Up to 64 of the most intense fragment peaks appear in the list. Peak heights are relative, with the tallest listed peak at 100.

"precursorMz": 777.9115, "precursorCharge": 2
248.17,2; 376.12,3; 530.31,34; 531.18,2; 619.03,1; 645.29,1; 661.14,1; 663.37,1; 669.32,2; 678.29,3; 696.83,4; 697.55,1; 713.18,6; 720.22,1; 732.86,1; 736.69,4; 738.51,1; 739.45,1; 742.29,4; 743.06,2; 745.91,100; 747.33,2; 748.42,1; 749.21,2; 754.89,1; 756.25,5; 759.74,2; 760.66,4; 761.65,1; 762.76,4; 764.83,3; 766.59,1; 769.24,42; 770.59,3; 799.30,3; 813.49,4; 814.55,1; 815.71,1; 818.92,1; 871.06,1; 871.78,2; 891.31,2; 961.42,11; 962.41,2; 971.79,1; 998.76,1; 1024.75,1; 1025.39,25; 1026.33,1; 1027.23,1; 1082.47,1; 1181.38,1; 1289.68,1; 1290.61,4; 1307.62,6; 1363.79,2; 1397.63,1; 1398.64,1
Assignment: (+229.16)-GM(+15.99)AGGHGPDGPK(+229.16) - 0.98
Formula: C60[13C]8H109N17[15N]2O20S | Theoretical neutral mass: 1553.8026 Da | Precursor error: +3.8 ppm | Share of listed intensity explained: 37% | Backbone bonds with an ion: 5 of 11 | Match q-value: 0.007 | Protein: Collagen alpha-2(V) chain (COL5A2, P05997) | Location: 732-743 | Protein's organism: Homo sapiens | Precursor neutral mass: 1553.808 Da
Annotation:
248.17,2 "unassigned"; 376.12,3 "y1"; 530.31,34 "y3"; 531.18,2 "y3 iso1"; 619.03,1 "unassigned"; 645.29,1 "y4"; 661.14,1 "unassigned"; 663.37,1 "unassigned"; 669.32,2 "unassigned"; 678.29,3 "unassigned"; 696.83,4 "unassigned"; 697.55,1 "unassigned"; 713.18,6 "unassigned"; 720.22,1 "unassigned"; 732.86,1 "unassigned"; 736.69,4 "unassigned"; 738.51,1 "unassigned"; 739.45,1 "unassigned"; 742.29,4 "y5"; 743.06,2 "unassigned"; 745.91,100 "unassigned"; 747.33,2 "unassigned"; 748.42,1 "unassigned"; 749.21,2 "unassigned"; 754.89,1 "unassigned"; 756.25,5 "b6"; 759.74,2 "unassigned"; 760.66,4 "unassigned"; 761.65,1 "unassigned"; 762.76,4 "unassigned"; 764.83,3 "unassigned"; 766.59,1 "unassigned"; 769.24,42 "prec-H2O^2"; 770.59,3 "unassigned"; 799.30,3 "y6"; 813.49,4 "unassigned"; 814.55,1 "unassigned"; 815.71,1 "unassigned"; 818.92,1 "unassigned"; 871.06,1 "unassigned"; 871.78,2 "unassigned"; 891.31,2 "unassigned"; 961.42,11 "unassigned"; 962.41,2 "unassigned"; 971.79,1 "unassigned"; 998.76,1 "unassigned"; 1024.75,1 "unassigned"; 1025.39,25 "b9"; 1026.33,1 "b9 iso1"; 1027.23,1 "unassigned"; 1082.47,1 "unassigned"; 1181.38,1 "unassigned"; 1289.68,1 "unassigned"; 1290.61,4 "unassigned"; 1307.62,6 "unassigned"; 1363.79,2 "unassigned"; 1397.63,1 "unassigned"; 1398.64,1 "unassigned"

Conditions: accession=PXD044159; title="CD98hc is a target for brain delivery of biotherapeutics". Sample species: Homo sapiens. Peptides were generated by digestion with trypsin. Precursors were fragmented using CID; instrument: Orbitrap Fusion. The fragment scans are low resolution (about ±0.5 m/z).